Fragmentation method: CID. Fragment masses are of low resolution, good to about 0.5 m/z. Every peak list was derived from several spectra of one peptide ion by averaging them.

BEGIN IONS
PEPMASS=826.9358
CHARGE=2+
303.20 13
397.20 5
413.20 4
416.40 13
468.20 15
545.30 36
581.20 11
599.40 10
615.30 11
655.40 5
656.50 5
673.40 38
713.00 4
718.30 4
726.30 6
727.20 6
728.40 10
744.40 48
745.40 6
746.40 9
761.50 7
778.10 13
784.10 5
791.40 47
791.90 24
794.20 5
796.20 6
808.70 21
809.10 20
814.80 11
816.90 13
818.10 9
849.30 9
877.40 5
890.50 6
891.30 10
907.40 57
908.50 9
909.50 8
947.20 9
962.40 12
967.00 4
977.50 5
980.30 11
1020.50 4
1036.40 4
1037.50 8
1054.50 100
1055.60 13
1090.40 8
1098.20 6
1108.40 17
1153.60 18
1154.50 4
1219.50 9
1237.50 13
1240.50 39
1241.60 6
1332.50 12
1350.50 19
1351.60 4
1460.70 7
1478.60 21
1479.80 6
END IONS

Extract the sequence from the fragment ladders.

The precursor ion at m/z 826.9358 carries charge 2+, so its neutral mass is 1651.857 Da.

y series, C-terminal residue first, counted from water plus a proton (19.018):
y2 303.20: +284.18 = perhaps F + H, or H + M(+15.99), or K/Q + R (order unknown)
y3 416.40: +113.20 = L/I
y4 545.30: +128.90 = E
y5 673.40: +128.10 = K/Q
y6 744.40: +71.00 = A
y7 907.40: +163.00 = Y
y8 1054.50: +147.10 = F
y9 1153.60: +99.10 = V
y10 1240.50: +86.90 = S
Intact peptide (MH+) less the final y ion: 412.36 = a gap that this step does not resolve

b series, read from the N-terminus, starting from a proton (1.007):
b 413.20: +412.19 = a gap that this step does not resolve
b 599.40: +186.20 = perhaps W, or A + D, or E + G, or S + V (order unknown)
b 746.40: +147.00 = F
b 980.30: +233.90 = a gap that this step does not resolve
b 1108.40: +128.10 = K/Q
b 1237.50: +129.10 = E
b 1350.50: +113.00 = L/I
b 1478.60: +128.10 = K/Q
Last b -> MH+ - H2O (whole peptide): 156.25 = R

So far the sequence reads [412.19]SVFYA(K/Q)EL(K/Q)R, with masses in place of the unread parts. L is written for L/I.

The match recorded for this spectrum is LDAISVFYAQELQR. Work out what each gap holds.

The gap of 412.19 is LDAI, calculated 412.232.
Whole peptide: calculated 1651.857 Da, measured 1651.857.

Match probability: 99%
Fragment matches: 303.20 y2; 416.40 y3; 545.30 y4; 673.40 y5; 744.40 y6; 907.40 y7; 1054.50 y8; 1153.60 y9; 1240.50 y10; 713.00 y12^2; 413.20 b4; 599.40 b6; 746.40 b7; 980.30 b9; 1108.40 b10; 1237.50 b11; 1350.50 b12; 1478.60 b13; 655.40 y5-18; 726.30 y6-18; 890.50 y7-17; 1036.40 y8-18; 1037.50 y8-17; 761.50 y13-18^2; 581.20 b6-18; 728.40 b7-18; 891.30 b8-18; 962.40 b9-18; 1090.40 b10-18; 1219.50 b11-18; 1332.50 b12-18; 1460.70 b13-18; 718.30 a7; 745.40 y6 13C; 908.50 y7 13C; 1055.60 y8 13C; 1154.50 y9 13C; 1241.60 y10 13C; 1351.60 b12 13C